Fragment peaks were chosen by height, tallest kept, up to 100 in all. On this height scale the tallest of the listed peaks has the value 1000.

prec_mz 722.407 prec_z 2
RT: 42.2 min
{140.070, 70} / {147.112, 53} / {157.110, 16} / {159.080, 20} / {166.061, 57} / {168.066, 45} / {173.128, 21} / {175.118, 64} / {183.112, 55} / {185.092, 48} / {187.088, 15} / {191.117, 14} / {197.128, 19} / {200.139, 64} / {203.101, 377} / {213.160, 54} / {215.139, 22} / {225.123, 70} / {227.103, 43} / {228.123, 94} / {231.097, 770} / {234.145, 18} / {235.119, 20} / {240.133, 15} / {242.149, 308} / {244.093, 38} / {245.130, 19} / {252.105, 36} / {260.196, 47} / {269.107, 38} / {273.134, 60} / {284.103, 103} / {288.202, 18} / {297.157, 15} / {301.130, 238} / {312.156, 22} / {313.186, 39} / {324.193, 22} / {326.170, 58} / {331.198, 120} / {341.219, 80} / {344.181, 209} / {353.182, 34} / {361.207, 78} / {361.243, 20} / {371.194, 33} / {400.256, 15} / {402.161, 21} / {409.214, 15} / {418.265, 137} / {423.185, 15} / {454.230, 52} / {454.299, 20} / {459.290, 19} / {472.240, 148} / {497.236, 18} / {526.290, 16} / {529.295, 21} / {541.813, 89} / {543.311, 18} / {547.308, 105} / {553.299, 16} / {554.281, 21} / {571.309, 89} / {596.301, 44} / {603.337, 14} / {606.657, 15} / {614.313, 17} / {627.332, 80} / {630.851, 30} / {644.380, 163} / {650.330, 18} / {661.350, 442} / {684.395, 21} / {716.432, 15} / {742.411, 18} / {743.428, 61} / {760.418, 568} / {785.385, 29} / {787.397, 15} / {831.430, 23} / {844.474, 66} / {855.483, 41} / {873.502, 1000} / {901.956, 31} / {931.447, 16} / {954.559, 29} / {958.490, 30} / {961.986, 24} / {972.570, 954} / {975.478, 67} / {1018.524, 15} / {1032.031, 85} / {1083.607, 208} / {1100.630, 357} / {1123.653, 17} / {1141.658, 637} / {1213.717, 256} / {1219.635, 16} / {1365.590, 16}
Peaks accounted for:
147.112: y1 +K
260.196: y2 +L
361.243: y3 +T
418.265: y4 +G
547.308: y5 +E
661.350: y6 +N
760.418: y7 +V
873.502: y8 +L
972.570: y9 +V
1100.630: y10 +Q
1213.717: y11 +L
231.097: b2 +TE
344.181: b3 +L
472.240: b4 +Q
571.309: b5 +V
684.395: b6 +L
400.256: y4-18
529.295: y5-18
742.411: y7-18
954.559: y9-18
1083.607: y10-17
541.813: y10-18^2
326.170: b3-18
454.230: b4-18
553.299: b5-18
554.281: b5-17
203.101: a2
543.311: a5
197.128: internal-TL-18
213.160: internal-VL
215.139: internal-TL
242.149: internal-LQ
244.093: internal-NE
341.219: internal-LQV
353.182: internal-ELQ-18
371.194: internal-ELQ
402.161: internal-NEGT
454.299: internal-LQVL
Shortlist:
1) TELQVLVNEGTLK (almost certain)
Mods: none | Elemental formula: C63H110N16O22 | Theoretical neutral mass: 1442.7981 Da | Matched intensity: 68% | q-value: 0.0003 | Measured neutral mass: 1442.799 Da

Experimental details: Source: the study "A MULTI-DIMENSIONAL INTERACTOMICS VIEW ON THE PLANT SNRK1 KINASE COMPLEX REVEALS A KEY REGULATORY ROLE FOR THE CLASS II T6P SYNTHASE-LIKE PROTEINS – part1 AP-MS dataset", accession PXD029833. The biological source of the sample is Arabidopsis thaliana. Digest: trypsin.